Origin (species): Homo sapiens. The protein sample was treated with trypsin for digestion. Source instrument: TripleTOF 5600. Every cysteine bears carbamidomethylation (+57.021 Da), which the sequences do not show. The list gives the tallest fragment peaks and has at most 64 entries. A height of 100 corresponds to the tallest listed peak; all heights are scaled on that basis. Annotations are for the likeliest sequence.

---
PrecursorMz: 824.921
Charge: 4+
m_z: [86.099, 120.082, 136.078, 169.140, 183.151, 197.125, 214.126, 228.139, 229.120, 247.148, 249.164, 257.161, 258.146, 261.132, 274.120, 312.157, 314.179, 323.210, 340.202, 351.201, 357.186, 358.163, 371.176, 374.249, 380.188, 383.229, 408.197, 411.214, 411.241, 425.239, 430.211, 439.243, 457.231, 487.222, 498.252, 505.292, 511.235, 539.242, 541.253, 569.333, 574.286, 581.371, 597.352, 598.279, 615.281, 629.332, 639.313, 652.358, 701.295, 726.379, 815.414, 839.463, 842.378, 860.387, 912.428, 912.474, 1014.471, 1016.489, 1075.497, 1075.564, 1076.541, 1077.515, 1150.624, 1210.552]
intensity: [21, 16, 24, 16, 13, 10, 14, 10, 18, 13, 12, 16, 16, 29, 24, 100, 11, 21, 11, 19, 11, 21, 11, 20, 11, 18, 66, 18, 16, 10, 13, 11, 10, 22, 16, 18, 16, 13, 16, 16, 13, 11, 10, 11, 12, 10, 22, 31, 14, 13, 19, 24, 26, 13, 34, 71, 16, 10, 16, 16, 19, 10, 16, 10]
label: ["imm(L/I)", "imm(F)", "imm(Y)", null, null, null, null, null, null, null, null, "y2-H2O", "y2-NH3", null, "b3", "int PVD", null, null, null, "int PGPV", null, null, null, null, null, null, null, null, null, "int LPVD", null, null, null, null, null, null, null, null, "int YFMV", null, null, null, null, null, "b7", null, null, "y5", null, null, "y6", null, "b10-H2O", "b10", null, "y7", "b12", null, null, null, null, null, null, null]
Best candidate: AAMAAAQSGTPGPVFVELPVDVLYPYFMVQK
Reliability: 0.60
Precursor neutral mass: 3295.655 Da